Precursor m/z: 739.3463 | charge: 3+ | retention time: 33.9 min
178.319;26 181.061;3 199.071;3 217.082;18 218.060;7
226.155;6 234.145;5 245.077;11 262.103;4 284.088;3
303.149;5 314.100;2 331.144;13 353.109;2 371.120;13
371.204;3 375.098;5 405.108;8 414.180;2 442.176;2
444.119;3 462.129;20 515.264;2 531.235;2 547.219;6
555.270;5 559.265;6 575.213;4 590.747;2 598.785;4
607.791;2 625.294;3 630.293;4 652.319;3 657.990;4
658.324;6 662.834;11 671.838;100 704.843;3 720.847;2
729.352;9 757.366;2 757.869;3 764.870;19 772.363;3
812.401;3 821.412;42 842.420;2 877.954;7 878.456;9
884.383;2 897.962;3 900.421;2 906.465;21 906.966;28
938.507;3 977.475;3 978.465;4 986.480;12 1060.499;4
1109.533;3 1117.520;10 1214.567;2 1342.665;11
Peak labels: 234.145 = y2, 371.204 = y3, 531.235 = y4, 1060.499 = y8, 1117.520 = y9, 559.265 = y9++, 1342.665 = y11, 671.838 = y11++, 729.352 = y12++, 764.870 = y13++, 821.412 = y14++, 877.954 = y15++, 906.465 = y16++, 986.480 = y17++, 657.990 = y17+++, 245.077 = b2, 405.108 = b3, 462.129 = b4, 575.213 = b5, 662.834 = y11-H2O++, 812.401 = y14-H2O++, 977.475 = y17-H2O++, 444.119 = b4-H2O, 217.082 = a2, 547.219 = a5, 218.060 = int C[+57.0215]G, 226.155 = int PK, 331.144 = int C[+57.0215]GI, 658.324 = y17+++ isotope, 878.456 = y15++ isotope, 906.966 = y16++ isotope
Potential peptides:
1. N[+0.9840]EC[+57.0215]GILADPKGPFREC[+57.0215]HSK - 98%
Mods: deamidation on N1, carbamidomethylation on C3 and carbamidomethylation on C16
Monoisotopic mass: 2215.0150 Da
Matched intensity: 76%
Cleavages seen: 12 of 18
Species: Homo sapiens

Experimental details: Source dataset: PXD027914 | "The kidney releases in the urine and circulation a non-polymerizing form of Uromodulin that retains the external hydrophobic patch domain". The analysed material came from Homo sapiens. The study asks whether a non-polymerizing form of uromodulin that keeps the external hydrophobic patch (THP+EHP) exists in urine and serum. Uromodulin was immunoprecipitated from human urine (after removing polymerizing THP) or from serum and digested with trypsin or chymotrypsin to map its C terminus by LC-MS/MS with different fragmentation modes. Experimental condition: method: Orbitrap Fusion Lumos, trypsin digest, EThcD. Enzyme: trypsin. Fragmentation by HCD.